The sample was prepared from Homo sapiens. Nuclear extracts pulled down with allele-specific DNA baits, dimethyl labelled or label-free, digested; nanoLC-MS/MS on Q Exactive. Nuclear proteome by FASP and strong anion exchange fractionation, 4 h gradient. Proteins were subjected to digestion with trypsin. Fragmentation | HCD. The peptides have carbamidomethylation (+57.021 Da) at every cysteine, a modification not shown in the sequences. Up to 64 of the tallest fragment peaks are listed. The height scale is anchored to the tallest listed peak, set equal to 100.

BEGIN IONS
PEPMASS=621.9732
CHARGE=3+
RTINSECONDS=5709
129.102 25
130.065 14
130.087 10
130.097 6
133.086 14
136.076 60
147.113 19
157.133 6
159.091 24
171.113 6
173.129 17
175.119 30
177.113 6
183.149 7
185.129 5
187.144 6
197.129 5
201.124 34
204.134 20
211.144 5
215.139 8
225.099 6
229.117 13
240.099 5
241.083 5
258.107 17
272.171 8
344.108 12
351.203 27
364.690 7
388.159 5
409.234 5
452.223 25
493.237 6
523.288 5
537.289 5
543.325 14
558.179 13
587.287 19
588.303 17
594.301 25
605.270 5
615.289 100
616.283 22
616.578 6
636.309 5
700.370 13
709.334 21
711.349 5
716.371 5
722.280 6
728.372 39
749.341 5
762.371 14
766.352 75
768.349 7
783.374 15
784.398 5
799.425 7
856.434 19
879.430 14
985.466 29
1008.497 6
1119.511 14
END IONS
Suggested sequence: HSLNYIQEIGN(+0.98)GWFGK (firm, 99%)
Modified residues: deamidation on N11
Calculated mass: 1862.8951 Da
Backbone bonds with an ion: 13 of 15
Source protein: Serine/threonine-protein kinase LMTK2 (LMTK2, Q8IWU2)
Species: Homo sapiens
Precursor neutral mass: 1862.898 Da
Order not fixed by the main ion series: H1-S2, L3-N4
Fragment assignments: {"615.29": "b5", "766.35": "y7", "136.08": "imm. Y", "728.37": "b6", "201.12": "internal SL", "985.47": "b8", "351.20": "y3", "129.10": "y1-H2O", "594.30": "y5", "452.22": "b4", "159.09": "imm. W", "709.33": "y6", "204.13": "y2", "856.43": "b7", "147.11": "y1", "173.13": "internal SL-CO", "258.11": "internal QE", "879.43": "y8", "1119.51": "y10-NH3", "130.09": "y1-NH3", "364.69": "b6++", "493.24": "b8++", "171.11": "internal IG", "225.10": "b2", "1008.50": "y9", "240.10": "internal QE-H2O", "537.29": "y4", "711.35": "b6-NH3"}